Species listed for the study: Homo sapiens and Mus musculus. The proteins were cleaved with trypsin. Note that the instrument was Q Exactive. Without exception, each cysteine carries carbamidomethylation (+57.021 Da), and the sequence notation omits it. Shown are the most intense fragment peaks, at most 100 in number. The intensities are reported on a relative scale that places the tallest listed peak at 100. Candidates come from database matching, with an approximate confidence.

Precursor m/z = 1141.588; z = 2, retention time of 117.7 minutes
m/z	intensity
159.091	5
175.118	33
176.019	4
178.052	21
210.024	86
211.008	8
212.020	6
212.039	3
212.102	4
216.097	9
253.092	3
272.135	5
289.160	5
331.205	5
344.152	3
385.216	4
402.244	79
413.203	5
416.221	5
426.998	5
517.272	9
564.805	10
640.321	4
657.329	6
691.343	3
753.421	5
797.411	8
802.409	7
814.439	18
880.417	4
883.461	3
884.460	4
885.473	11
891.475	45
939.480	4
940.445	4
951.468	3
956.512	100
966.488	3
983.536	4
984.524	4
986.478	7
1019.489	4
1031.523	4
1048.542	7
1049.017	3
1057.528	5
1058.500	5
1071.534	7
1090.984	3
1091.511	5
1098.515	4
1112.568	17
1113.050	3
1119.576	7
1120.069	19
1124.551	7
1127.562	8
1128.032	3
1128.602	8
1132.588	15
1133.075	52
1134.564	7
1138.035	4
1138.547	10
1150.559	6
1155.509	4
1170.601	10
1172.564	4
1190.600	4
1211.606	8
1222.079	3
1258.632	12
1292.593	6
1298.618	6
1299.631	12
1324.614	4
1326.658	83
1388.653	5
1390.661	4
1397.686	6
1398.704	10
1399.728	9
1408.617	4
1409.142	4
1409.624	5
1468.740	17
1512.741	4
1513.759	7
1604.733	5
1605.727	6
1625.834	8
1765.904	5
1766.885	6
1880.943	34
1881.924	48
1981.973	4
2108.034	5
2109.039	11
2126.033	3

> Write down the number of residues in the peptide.
Residue count: 21.

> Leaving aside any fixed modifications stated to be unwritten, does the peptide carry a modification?
The answer is no.

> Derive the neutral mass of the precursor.
2281.161 Da; that is (m/z − 1.00728) times 2.

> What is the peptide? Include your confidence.
SQLGDRLNVEVDAAPTVDLNR (confidence 0.99)

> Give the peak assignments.
* 956.512 = y9
* 1326.658 = b12
* 402.244 = y3
* 1133.075 = p-17^2
* 891.475 = y16^2
* 1880.943 = b18
* 175.118 = y1
* 814.439 = y7
* 1468.740 = b14
* 1112.568 = b10
* 1132.588 = p-18^2
* 1299.631 = y12
* 885.473 = y8
* 2109.039 = b20 13C
* 1398.704 = y13
* 1170.601 = y11
* 216.097 = b2
* 517.272 = y4
* 797.411 = y7-17
* 1625.834 = y15
* 1071.534 = y10
* 657.329 = b6
* 1397.686 = b13
* 413.203 = PTVD internal
* 1765.904 = b17
* 2108.034 = b20
* 272.135 = y2-17
* 289.160 = y2
* 884.460 = b8
* 385.216 = y3-17
* 1512.741 = y14
* 983.536 = b9
* 939.480 = y9-17
* 966.488 = b9-17
* 691.343 = y13-17^2
* 883.461 = b17^2

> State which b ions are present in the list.
b2, b6, b8, b9, b10, b12, b13, b14, b17, b18 and b20.

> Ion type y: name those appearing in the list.
y1, y2, y3, y4, y7, y8, y9, y10, y11, y12, y13, y14, y15 and y16.